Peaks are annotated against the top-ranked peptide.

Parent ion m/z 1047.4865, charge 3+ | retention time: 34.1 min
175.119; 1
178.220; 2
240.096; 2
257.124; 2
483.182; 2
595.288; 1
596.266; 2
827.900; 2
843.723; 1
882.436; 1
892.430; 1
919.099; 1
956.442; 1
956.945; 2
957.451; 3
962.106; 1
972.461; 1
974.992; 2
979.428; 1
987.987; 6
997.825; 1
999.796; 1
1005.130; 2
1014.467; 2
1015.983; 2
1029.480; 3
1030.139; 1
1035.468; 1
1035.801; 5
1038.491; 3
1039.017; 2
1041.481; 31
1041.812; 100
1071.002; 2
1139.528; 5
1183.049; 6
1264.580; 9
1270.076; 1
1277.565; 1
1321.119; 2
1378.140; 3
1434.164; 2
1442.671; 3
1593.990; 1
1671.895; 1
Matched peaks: 175.119 y1 +R, 827.900 y15 2+, 892.430 y16 2+ +E, 956.945 y17 2+ +E, 1014.467 y18 2+ +D, 1071.002 y19 2+ +L, 1139.528 y20 2+ +H, 1183.049 y21 2+ +S, 1264.580 y22 2+ +Y, 1321.119 y23 2+ +I, 1378.140 y24 2+ +N, 919.099 y24 3+, 1442.671 y25 2+ +E, 962.106 y25 3+, 257.124 b2 +QQ, 1434.164 y25-NH3 2+, 240.096 b2-NH3, 483.182 b4-NH3, 595.288 b5-H2O, 596.266 b5-NH3, 1041.481 parent-H2O 3+, 1041.812 parent-NH3 3+, 957.451 y17 2+ 13C
Top candidate: QQENIYSHLDEESSESSTYTAALPRER
Est. probability: 90%
Chemical formula: C131H202N38O52
Monoisotopic mass: 3139.4330 Da
Mass error: +1.5 ppm
Cleavages seen: 12 of 26
Measured neutral mass: 3139.438 Da

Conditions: Fragmentation was done with HCD. The peptides are synthetic standards.